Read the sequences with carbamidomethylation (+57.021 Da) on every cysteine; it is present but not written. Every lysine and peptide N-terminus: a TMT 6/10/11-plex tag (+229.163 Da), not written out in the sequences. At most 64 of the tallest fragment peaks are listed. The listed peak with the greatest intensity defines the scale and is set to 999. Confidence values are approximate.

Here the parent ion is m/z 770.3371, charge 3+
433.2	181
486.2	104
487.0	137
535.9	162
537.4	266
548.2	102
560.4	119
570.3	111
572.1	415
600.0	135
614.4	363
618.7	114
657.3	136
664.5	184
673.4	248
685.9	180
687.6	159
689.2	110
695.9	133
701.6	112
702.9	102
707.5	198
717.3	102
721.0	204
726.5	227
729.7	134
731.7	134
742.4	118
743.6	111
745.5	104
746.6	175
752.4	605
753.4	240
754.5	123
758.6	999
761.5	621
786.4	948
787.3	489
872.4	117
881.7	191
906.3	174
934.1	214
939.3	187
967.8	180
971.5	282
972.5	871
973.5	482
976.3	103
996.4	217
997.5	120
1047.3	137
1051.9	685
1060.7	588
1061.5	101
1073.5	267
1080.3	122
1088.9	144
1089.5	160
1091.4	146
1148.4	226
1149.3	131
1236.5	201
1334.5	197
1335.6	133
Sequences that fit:
1) DNLTLWTSDQQDDDGGEGN - 0.99
Modified residues: only the fixed ones; Chemical formula: C91[13C]4H142N25[15N]O41; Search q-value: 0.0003; Protein match: 14-3-3 protein gamma (Ywhag, P61983); Residues: 228-246; Organism: Rattus norvegicus
Peak labels:
  433.2 y5
  548.2 y6
  572.1 b3
  673.4 b4
  786.4 b5
  787.3 b5 M+1
  881.7 b13 2+
  906.3 y9
  939.3 b14 2+
  967.8 b15 2+
  972.5 b6
  973.5 b6 M+1
  1060.7 b17 2+
  1073.5 b7
  1088.9 b18 2+
  1236.5 y12

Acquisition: The sample under study is from Rattus norvegicus. Experimental condition: strain: Han Wistar (RjHan:WI); time: 12 weeks on diet; diet: CDAA and CSAA animals mixed in one TMT plex. Proteolysis was carried out with trypsin. The instrument was Orbitrap Fusion Lumos, and the fragmentation method was CID. Fragment masses are of low resolution, good to about 0.5 m/z.